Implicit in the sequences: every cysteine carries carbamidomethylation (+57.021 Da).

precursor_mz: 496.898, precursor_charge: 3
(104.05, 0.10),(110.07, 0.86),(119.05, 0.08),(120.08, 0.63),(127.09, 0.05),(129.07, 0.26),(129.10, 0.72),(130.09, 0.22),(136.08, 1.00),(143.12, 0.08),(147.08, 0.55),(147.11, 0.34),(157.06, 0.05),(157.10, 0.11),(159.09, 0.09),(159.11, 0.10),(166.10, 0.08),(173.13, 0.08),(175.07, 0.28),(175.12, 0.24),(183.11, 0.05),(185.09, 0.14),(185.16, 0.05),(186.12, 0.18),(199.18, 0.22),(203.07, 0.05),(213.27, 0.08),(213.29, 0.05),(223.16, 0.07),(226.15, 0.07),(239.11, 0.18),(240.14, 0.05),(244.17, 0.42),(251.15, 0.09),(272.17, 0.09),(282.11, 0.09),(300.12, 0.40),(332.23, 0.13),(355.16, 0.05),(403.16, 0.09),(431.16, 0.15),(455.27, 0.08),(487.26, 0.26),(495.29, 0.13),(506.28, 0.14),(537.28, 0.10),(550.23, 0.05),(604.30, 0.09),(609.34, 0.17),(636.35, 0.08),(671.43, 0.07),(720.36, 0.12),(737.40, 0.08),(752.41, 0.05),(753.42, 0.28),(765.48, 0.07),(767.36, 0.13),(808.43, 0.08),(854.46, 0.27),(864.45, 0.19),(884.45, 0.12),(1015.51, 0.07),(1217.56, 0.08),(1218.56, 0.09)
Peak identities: 136.08 (imm Y), 129.10 (y1-18), 120.08 (imm F), 147.08 (a2), 300.12 (int. PSD), 147.11 (y1), 175.07 (b2), 130.09 (y1-17), 609.34 (y5), 431.16 (int. PSDM), 332.23 (y3), 495.29 (y4), 720.36 (y6-17), 884.45 (y7), 104.05 (imm M), 282.11 (int. PSD-18), 1218.56 (y10 M+1), 1217.56 (y10), 737.40 (y6), 1015.51 (y8), 157.06 (b2-18)
Best candidate: SSPSDMFQNYGKK
Estimated probability: 99%
PTMs: none | Calculated mass: 1487.6715 Da | Share of listed intensity explained: 48% | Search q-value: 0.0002 | Organism: Dreissena polymorpha | Observed mass: 1487.672 Da

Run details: Sampled organism(s): Dreissena polymorpha. The digestion used trypsin. What were the spectra measured on? Q Exactive.